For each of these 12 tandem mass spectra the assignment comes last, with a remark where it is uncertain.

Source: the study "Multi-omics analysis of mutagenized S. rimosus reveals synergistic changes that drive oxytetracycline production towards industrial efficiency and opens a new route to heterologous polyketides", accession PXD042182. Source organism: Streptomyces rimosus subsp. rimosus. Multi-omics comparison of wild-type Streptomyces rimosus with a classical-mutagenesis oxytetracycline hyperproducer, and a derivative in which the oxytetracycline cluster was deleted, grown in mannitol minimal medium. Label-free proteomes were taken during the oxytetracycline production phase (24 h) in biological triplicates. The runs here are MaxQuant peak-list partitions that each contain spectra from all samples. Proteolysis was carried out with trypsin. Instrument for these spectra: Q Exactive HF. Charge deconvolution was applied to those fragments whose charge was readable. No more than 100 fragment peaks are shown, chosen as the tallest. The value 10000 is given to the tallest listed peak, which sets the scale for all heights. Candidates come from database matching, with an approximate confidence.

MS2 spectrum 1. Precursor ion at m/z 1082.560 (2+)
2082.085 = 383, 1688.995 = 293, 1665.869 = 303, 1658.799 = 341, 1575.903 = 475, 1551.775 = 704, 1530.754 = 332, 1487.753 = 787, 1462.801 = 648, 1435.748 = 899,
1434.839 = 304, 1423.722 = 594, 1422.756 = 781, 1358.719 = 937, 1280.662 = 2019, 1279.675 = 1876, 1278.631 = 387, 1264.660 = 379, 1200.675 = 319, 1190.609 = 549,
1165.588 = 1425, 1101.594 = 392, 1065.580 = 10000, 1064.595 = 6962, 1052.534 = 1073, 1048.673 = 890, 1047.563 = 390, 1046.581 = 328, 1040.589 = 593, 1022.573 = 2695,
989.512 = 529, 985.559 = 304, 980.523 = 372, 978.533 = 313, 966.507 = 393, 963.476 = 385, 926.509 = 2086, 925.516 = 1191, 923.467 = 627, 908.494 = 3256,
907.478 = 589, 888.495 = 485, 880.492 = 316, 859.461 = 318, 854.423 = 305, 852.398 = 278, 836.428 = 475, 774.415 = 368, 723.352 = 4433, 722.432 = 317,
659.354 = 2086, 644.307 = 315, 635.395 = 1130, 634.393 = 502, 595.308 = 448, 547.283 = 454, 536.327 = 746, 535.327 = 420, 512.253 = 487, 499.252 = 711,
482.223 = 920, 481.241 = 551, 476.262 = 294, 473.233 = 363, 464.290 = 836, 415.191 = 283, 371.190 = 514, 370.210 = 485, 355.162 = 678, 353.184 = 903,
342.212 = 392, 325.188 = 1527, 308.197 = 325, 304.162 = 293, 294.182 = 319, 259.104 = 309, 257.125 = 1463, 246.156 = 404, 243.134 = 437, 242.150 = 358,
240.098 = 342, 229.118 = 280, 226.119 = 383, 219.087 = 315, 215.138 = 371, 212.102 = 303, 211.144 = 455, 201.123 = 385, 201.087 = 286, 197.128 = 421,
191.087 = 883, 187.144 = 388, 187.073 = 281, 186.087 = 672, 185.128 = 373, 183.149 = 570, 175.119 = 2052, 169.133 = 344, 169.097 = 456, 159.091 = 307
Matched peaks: b2 at 186.09, b3-NH3 at 240.10, int. GAI at 242.15, b3 at 257.13, y2 at 294.18, int. LPN at 325.19, a4 at 342.21, b4-NH3 at 353.18, b4 at 370.21, int. GAIE at 371.19, b5-H2O at 481.24, b5-NH3 at 482.22, b5 at 499.25, y4 at 512.25, b6-NH3 at 595.31, y6-CH4SO at 659.35, y6 at 723.35, y7 at 836.43, y8 at 923.47, y18++ at 989.51, y10-CH4SO at 1101.59, y10 at 1165.59, y11 at 1264.66, b14-NH3 at 1423.72, y14 at 1551.78
Call: QGAIEIEGTVIESLPNAM(ox)FK isolated at M+1 (0.99)

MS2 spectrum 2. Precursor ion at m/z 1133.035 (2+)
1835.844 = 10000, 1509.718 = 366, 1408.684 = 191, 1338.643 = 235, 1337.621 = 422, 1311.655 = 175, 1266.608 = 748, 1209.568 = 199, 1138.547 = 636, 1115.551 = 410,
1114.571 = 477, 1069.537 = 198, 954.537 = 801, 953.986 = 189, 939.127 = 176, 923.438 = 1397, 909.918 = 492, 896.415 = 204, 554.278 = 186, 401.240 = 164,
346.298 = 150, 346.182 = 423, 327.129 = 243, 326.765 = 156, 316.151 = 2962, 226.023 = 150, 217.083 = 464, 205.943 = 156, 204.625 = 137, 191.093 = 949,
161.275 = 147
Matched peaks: b2 at 217.08, b3 at 316.15, int. PGGD at 327.13, y4 at 346.18, y6 at 554.28, y23-NH3++ at 909.92, y11 at 923.44, y14 at 1138.55, y15 at 1209.57, y16 at 1266.61, y17 at 1337.62, y18 at 1408.68, y19 at 1509.72, y23 at 1835.84
Call: TDVIPGGDTAAGAGGTPSGGAHAGGGR isolated at M+1 (0.90)

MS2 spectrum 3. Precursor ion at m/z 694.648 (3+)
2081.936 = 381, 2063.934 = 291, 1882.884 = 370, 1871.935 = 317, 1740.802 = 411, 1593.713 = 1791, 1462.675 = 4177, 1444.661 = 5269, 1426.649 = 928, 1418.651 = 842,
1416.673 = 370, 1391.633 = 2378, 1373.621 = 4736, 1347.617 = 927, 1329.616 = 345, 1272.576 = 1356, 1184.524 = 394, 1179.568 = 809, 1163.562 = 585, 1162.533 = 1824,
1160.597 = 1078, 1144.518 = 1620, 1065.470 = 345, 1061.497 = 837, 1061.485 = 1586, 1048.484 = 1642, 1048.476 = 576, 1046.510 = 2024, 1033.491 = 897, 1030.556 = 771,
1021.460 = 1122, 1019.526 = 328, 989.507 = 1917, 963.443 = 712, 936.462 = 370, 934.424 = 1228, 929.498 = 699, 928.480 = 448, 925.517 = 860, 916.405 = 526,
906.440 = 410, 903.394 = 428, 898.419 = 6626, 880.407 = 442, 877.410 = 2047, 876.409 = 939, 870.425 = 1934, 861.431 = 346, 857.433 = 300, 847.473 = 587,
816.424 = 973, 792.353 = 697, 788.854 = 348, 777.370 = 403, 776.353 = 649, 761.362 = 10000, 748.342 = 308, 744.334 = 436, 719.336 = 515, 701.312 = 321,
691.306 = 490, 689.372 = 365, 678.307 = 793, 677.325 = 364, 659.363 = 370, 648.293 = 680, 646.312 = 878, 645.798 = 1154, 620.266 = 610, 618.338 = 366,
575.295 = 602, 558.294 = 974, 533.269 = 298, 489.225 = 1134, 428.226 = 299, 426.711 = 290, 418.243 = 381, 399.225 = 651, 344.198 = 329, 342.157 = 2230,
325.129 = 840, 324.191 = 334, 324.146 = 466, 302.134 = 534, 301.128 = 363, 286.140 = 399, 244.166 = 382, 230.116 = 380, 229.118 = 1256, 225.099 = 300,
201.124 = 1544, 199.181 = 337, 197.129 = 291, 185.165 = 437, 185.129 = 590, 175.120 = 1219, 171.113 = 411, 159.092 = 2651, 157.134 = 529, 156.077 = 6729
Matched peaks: y1 at 156.08, Imm-W at 159.09, int. TQ at 230.12, int. HY at 301.13, y2-H2O at 324.15, y2 at 342.16, b4 at 428.23, y3 at 489.23, b5 at 575.30, y4 at 620.27, b11++ at 645.80, y5 at 691.31, b7-NH3 at 744.33, b7 at 761.36, b14-NH3++ at 788.85, y6 at 792.35, a8 at 870.43, b8-H2O at 880.41, b8 at 898.42, y7-NH3 at 903.39, y8 at 1021.46, a9 at 1033.49, b9 at 1061.49, b10-H2O at 1144.52, b10 at 1162.53, y9 at 1184.52, b11-H2O at 1272.58, b12-H2O at 1373.62, b12 at 1391.63, b13-H2O at 1444.66, b13 at 1462.68, b14 at 1593.71, b15 at 1740.80, p at 2081.94
Call: RSPSFADHYTQTAMFWH (0.99)

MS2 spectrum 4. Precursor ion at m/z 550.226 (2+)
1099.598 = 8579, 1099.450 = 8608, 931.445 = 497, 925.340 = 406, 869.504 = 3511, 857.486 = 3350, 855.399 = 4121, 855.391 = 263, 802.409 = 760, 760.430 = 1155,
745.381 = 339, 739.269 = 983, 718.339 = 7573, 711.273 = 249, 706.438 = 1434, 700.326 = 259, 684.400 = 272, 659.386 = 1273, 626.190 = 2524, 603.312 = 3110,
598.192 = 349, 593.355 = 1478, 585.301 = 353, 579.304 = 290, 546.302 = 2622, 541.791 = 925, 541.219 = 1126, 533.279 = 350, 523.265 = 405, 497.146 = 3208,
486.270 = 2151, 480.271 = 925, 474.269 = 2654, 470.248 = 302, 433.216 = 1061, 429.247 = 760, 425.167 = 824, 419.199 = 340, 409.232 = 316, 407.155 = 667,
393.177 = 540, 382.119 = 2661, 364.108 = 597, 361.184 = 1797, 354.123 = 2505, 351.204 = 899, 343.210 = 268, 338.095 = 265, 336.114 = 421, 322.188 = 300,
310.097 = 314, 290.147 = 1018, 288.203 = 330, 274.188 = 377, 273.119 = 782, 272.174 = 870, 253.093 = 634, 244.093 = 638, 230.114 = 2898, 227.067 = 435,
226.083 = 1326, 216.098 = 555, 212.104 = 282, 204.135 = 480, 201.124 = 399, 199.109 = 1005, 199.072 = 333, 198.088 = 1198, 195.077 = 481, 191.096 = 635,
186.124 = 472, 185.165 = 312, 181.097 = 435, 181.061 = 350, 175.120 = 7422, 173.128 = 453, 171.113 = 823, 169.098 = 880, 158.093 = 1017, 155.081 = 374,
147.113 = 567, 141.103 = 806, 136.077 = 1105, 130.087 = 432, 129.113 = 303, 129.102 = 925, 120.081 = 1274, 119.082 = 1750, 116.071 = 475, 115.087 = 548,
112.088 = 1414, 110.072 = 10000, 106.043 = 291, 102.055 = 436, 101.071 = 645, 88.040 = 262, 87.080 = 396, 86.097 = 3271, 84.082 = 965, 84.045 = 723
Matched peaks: Imm-E-H2O at 84.05, Imm-L/I at 86.10, Imm-D at 88.04, Imm-E at 102.06, Imm-H at 110.07, Imm-R-NH3 at 112.09, Imm-R at 129.11, y1-NH3 at 158.09, y1 at 175.12, int. HD at 253.09, y2-NH3 at 273.12, y2 at 290.15, a3 at 354.12, y3 at 361.18, b3-H2O at 364.11, b3 at 382.12, y7-H2O++ at 419.20, y4 at 474.27, b4 at 497.15, p-H2O++ at 541.22, y5-H2O at 585.30, a5 at 598.19, y5 at 603.31, b5 at 626.19, y6-H2O at 700.33, y6 at 718.34, b6 at 739.27, y7 at 855.40, b8 at 925.34, p at 1099.45
Call: C(pyrocam)THDELADR (0.75); or none of these (0.25)

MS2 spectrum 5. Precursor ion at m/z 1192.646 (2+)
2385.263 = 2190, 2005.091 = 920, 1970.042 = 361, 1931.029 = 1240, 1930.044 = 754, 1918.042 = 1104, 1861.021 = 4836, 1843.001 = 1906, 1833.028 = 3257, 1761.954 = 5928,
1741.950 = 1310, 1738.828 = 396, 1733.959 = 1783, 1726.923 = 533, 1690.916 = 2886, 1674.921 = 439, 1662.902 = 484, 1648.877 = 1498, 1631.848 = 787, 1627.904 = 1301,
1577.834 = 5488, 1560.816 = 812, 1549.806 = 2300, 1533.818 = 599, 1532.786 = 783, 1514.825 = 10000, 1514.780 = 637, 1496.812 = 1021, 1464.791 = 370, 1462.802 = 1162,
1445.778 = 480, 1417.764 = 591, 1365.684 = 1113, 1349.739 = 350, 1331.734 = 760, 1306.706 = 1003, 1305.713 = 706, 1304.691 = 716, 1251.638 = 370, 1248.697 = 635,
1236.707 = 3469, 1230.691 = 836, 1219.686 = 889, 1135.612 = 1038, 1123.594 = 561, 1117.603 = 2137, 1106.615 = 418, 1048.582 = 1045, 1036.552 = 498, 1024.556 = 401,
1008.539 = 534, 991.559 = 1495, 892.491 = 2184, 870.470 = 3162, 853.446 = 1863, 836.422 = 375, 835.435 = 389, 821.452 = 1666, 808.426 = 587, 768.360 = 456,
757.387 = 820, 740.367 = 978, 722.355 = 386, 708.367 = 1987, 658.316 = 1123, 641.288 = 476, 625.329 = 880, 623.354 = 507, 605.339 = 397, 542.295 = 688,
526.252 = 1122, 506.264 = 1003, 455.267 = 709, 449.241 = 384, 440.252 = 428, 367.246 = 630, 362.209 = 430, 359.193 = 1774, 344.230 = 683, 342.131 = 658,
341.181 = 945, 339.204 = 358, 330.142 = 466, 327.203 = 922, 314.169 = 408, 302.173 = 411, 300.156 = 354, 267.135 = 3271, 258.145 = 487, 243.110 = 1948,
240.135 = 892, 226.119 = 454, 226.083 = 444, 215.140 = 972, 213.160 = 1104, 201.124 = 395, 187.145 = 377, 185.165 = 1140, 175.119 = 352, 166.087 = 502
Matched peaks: y1 at 166.09, a2 at 185.17, int. LT-CO at 187.15, int. SL at 201.12, b2 at 213.16, int. LT at 215.14, int. GSL-H2O at 240.14, int. NQ at 243.11, int. GSL at 258.15, y2 at 267.14, int. DIA at 300.16, int. SLT at 302.17, b3 at 327.20, int. NQS at 330.14, int. PED at 342.13, int. GSLT at 359.19, y3-H2O at 362.21, int. PLR at 367.25, y4-H2O at 449.24, b4 at 455.27, y5-H2O at 506.26, int. PEDIA at 526.25, b5 at 542.30, b6-H2O at 625.33, int. PLRPED at 708.37, b7 at 757.39, b8-NH3 at 853.45, b8 at 870.47, b11-NH3 at 1219.69, b11 at 1236.71, y12 at 1304.69, y13 at 1417.76, b13-NH3 at 1445.78, b13 at 1462.80, y14-H2O at 1496.81, y14 at 1514.83, b14-NH3 at 1560.82, b14 at 1577.83, y15 at 1627.90, b15 at 1690.92, a16 at 1733.96, y16 at 1741.95, b16 at 1761.95, a17 at 1833.03, y17 at 1843.00, b17 at 1861.02, b18 at 1918.04, y18 at 1930.04, b19 at 2005.09
Call: LVNQSTNLPLRPEDIAVGSLTF (0.99)

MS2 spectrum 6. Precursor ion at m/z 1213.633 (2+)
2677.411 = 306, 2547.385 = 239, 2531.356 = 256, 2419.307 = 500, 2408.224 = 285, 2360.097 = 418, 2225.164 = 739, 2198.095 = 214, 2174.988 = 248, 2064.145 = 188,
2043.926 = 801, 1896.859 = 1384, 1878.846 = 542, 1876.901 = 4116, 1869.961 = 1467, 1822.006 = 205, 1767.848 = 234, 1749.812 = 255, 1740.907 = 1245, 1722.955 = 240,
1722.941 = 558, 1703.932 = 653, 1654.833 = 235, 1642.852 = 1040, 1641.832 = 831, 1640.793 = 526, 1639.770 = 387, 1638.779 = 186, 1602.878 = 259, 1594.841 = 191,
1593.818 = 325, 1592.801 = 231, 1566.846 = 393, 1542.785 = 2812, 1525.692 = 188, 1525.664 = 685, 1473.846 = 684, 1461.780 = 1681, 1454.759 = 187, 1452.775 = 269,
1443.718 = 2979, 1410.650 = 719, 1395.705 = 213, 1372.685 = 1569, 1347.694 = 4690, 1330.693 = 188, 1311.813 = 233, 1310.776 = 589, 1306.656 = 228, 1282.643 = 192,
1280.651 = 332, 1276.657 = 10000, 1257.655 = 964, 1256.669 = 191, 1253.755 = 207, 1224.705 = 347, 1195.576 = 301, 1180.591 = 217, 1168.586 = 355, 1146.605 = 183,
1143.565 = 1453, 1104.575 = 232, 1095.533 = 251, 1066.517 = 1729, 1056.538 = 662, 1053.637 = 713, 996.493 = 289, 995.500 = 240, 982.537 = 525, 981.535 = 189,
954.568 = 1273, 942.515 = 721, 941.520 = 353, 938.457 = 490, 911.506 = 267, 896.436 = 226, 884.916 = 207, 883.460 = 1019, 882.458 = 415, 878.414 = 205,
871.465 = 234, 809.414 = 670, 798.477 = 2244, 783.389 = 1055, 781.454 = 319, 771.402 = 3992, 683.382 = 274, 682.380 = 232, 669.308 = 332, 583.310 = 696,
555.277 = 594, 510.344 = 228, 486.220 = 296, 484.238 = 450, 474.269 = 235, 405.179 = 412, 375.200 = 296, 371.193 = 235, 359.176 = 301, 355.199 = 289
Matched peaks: y3 at 375.20, y4 at 474.27, b6 at 555.28, y7 at 771.40, b8 at 783.39, b9 at 882.46, b9 iso1 at 883.46, y9 at 941.52, b10 at 981.54, b10 iso1 at 982.54, y10 at 1056.54, y11 at 1143.57, y12 at 1256.67
Call: AEPTGVEVVVADLSDGIPAEVAER isolated at M+3 (0.70); or none of these (0.30)

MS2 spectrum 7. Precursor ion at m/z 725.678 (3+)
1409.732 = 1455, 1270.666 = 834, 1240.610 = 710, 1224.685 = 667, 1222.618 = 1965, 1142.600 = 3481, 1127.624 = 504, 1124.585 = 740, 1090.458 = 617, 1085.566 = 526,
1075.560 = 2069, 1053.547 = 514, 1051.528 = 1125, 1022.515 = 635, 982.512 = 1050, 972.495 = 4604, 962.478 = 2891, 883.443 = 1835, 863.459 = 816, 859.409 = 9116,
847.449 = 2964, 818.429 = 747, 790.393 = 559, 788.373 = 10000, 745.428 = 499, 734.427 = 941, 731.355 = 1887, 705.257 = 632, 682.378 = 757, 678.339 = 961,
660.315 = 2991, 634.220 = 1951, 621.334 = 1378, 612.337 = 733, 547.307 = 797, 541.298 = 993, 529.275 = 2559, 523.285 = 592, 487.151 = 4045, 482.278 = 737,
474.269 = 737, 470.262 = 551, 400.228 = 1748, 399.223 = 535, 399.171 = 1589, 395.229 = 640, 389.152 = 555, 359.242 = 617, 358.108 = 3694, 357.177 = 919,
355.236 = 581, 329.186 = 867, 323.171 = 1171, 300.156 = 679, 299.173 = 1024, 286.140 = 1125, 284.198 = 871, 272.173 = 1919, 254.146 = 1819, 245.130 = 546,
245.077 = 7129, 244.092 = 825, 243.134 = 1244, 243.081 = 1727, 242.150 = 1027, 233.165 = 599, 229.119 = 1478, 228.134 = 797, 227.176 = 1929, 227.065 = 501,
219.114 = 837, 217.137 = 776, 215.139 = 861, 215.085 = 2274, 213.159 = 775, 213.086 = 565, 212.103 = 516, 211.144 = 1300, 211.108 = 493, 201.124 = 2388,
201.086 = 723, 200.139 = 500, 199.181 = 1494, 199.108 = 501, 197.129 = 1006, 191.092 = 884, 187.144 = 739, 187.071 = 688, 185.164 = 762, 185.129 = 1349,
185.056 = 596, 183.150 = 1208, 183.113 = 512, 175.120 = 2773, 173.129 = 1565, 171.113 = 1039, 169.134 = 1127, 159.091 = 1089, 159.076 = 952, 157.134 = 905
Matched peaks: int. LA-CO at 157.13, int. AS at 159.08, int. GL at 171.11, int. SL-CO at 173.13, y1 at 175.12, int. SL-H2O at 183.11, int. LA at 185.13, int. LL-CO at 199.18, int. SL at 201.12, a2 at 215.09, int. FA at 219.11, int. DE-H2O at 227.07, int. LL at 227.18, int. LQ at 242.15, b2 at 243.08, int. DE at 245.08, y2 at 272.17, int. GLL at 284.20, int. LQG at 299.17, int. SLQ at 329.19, int. GLLA at 355.24, y6-H2O++ at 357.18, b3 at 358.11, int. MEQ at 389.15, y3 at 400.23, b4 at 487.15, y4 at 529.28, b5 at 634.22, y5 at 660.32, b6 at 705.26, y6 at 731.36, y7 at 788.37, y8 at 859.41, y9 at 972.50, b10 at 1090.46, y11-H2O at 1124.59, y11 at 1142.60, y12 at 1270.67
Call: C(pyrocam)VDEFASLQGLLAGAMEQPR (0.75); or none of these (0.25)

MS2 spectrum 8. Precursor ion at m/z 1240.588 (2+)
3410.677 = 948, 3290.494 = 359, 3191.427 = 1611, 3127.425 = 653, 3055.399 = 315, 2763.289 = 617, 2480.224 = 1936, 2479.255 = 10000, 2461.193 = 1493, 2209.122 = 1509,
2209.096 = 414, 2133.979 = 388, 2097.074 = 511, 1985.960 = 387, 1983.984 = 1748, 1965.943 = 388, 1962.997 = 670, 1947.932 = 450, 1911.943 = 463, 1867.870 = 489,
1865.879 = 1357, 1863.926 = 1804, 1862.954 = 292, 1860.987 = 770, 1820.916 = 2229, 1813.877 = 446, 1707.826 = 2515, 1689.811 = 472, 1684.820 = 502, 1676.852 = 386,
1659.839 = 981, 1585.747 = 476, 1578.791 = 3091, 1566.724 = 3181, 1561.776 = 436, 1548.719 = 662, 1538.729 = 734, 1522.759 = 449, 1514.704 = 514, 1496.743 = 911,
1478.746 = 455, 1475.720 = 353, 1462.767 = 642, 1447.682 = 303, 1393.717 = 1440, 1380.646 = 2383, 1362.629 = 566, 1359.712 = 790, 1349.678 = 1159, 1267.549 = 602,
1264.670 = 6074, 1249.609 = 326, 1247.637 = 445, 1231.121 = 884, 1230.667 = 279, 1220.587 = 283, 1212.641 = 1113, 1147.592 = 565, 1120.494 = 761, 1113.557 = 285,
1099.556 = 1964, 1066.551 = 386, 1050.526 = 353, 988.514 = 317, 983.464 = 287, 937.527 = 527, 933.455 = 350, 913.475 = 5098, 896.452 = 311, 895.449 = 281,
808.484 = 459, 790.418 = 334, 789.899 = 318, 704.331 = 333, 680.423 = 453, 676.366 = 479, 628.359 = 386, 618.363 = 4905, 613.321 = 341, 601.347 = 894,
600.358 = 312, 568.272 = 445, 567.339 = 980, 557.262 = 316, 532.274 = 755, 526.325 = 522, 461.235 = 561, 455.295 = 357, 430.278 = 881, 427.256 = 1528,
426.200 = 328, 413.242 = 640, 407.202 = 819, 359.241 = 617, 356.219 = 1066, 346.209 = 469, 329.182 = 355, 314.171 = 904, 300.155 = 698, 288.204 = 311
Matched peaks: int. IAD at 300.16, y3-NH3 at 329.18, y3 at 346.21, y4 at 461.24, y5 at 532.27, int. PGNIAD at 568.27, y9-NH3 at 896.45, y9 at 913.48, y10 at 1099.56, b10 at 1120.49, y11 at 1212.64, b11 at 1267.55, y12 at 1359.71, b12-H2O at 1362.63, b12 at 1380.65, y13-H2O at 1478.75, a13 at 1538.73, b13-H2O at 1548.72, b13 at 1566.72, y14 at 1659.84, y16 at 1863.93, b17 at 1947.93, y17 at 1963.00, b19 at 2133.98
Call: EAGC(cam)VVGFYHFLWPGNIADQAK isolated at M+1 (0.90)

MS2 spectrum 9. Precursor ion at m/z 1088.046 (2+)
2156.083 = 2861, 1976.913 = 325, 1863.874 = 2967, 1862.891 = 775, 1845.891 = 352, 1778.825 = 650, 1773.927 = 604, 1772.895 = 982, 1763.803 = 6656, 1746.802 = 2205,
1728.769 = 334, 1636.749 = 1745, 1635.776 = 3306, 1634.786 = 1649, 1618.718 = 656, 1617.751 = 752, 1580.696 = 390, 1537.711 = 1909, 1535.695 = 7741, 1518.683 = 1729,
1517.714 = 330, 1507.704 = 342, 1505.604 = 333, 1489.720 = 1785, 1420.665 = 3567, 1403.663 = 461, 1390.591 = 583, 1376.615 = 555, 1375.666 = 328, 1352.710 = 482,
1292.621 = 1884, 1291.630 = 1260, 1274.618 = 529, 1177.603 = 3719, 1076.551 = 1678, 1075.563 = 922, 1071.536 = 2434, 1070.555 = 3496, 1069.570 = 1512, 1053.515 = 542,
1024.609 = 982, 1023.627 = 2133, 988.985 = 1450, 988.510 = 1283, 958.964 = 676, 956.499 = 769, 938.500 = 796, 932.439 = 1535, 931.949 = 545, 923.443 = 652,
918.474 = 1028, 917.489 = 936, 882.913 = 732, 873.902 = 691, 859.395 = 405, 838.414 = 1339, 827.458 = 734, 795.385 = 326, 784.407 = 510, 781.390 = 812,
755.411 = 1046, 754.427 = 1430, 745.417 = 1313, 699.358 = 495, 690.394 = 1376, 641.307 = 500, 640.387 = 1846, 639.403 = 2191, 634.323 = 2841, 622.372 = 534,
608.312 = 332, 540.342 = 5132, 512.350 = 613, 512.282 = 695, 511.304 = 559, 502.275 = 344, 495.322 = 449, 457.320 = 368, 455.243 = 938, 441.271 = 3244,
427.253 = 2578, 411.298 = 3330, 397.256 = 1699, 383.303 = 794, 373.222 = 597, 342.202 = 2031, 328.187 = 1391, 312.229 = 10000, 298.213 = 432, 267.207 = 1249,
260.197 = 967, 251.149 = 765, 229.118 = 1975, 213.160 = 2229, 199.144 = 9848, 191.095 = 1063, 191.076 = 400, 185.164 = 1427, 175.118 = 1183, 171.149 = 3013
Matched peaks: a2 at 171.15, int. VI-CO at 185.16, b2 at 199.14, int. VI at 213.16, int. VE at 229.12, int. HI at 251.15, y2 at 260.20, b3 at 312.23, int. VEV at 328.19, int. IVE at 342.20, a4 at 383.30, y3 at 397.26, b4 at 411.30, int. VIVE at 441.27, y4 at 512.28, a5 at 512.35, b5 at 540.34, b6 at 639.40, y5 at 640.39, b7 at 754.43, y6 at 755.41, y15-H2O++ at 873.90, y15++ at 882.91, y7 at 918.47, y16-H2O++ at 923.44, y16++ at 932.44, y17++ at 988.99, y9 at 1076.55, y10 at 1177.60, y11-H2O at 1274.62, y11 at 1292.62, y12-H2O at 1403.66, b13 at 1420.67, b14-H2O at 1517.71, y13-H2O at 1518.68, b14 at 1535.70, y14-H2O at 1617.75, y14-NH3 at 1618.72, y14 at 1635.78, y15-H2O at 1746.80, b16 at 1778.83, y16 at 1863.87, y17 at 1976.91
Call: VVIVEVDEDTSAYDKN(deam)HIK (0.80); or none of these (0.20)

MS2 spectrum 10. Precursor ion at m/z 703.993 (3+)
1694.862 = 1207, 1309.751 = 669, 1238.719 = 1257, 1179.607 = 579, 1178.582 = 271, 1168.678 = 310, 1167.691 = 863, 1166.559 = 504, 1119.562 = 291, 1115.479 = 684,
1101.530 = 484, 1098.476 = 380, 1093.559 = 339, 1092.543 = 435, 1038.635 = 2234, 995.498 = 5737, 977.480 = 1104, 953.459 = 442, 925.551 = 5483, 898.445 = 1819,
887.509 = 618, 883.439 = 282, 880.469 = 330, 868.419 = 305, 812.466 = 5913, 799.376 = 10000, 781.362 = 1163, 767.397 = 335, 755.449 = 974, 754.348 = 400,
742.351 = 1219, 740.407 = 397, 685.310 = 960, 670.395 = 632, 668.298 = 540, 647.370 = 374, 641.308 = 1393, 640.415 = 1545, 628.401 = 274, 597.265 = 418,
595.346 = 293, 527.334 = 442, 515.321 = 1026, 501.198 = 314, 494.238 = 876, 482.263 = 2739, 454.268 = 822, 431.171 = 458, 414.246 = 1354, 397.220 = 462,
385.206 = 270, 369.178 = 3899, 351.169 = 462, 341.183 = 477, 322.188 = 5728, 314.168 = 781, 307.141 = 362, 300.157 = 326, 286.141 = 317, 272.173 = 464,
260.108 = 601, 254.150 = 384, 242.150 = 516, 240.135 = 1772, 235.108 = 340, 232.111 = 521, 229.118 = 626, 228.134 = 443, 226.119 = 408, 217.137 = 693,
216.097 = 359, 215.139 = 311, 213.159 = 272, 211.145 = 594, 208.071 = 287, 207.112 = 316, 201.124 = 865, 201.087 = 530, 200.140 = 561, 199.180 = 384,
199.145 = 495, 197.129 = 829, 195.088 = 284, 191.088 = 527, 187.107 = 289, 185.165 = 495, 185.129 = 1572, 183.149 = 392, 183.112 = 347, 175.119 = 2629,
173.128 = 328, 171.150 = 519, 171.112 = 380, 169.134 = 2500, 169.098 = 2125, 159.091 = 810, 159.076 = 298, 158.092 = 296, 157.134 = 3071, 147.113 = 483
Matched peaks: a2 at 157.13, y1-NH3 at 158.09, y1 at 175.12, b2 at 185.13, b3 at 242.15, int. PVG at 254.15, int. LGN(deam) at 286.14, y2 at 322.19, int. C(cam)VGN at 431.17, y4 at 494.24, y5 at 641.31, b7 at 685.31, y6 at 742.35, y7-H2O at 781.36, y7 at 799.38, y8 at 898.45, y9-H2O at 977.48, y9 at 995.50, b11 at 1115.48, y11 at 1166.56
Call: ALGN(deam)DNVC(cam)VGNPVGTFGDFR (0.55); or ALGNDN(deam)VC(cam)VGNPVGTFGDFR (0.40)
The site of the modification is ambiguous.

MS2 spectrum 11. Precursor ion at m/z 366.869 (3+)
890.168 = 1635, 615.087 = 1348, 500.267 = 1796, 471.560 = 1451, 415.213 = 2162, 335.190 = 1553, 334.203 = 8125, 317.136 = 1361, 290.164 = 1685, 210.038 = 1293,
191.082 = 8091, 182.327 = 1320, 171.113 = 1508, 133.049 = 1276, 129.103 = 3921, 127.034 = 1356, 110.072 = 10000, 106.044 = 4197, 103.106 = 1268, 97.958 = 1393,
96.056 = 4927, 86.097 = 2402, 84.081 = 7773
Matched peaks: Imm-L/I at 86.10, b2 at 171.11
Call: GLTGPSPAPTVT isolated at M+1 (0.40); or none of these (0.60)

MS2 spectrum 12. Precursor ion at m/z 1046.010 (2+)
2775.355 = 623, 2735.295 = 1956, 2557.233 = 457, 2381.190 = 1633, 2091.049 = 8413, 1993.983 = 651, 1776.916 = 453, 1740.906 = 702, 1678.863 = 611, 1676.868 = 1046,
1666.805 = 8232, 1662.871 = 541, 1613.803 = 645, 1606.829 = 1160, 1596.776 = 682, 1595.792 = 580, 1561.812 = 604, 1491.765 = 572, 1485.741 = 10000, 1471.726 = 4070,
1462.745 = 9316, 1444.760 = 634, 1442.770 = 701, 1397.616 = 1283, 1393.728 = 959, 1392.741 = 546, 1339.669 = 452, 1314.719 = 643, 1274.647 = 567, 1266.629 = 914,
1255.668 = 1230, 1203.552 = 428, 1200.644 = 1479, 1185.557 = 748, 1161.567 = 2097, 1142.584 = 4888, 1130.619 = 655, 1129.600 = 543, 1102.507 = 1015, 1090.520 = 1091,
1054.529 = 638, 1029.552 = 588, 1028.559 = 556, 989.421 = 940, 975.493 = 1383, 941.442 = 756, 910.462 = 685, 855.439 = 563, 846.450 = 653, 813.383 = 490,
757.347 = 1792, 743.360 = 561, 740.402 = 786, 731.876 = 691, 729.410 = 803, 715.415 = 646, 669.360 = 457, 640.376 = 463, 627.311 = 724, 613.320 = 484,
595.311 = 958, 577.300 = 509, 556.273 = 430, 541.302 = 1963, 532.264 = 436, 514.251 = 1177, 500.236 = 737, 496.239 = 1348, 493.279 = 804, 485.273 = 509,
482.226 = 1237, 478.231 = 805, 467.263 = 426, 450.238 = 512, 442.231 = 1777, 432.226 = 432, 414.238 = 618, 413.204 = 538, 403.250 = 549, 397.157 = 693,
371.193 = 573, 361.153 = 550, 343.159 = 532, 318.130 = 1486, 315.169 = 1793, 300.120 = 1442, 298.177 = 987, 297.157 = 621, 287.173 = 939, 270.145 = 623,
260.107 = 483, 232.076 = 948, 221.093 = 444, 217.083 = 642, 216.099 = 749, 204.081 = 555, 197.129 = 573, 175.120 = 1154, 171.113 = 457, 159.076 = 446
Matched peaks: b2 at 159.08, y1 at 175.12, a4 at 287.17, b4-H2O at 297.16, b4 at 315.17, int. LQE at 371.19, y3 at 432.23, a5 at 450.24, b5 at 478.23, y5-H2O at 640.38, y6 at 715.42, y13++ at 743.36, y7 at 846.45, y8 at 975.49, y9 at 1090.52, y10 at 1161.57, y11 at 1274.65, y13 at 1485.74, y14-H2O at 1595.79, y14-NH3 at 1596.78, y14 at 1613.80
Call: SAVGYQPNLADEMGLLQER (0.99)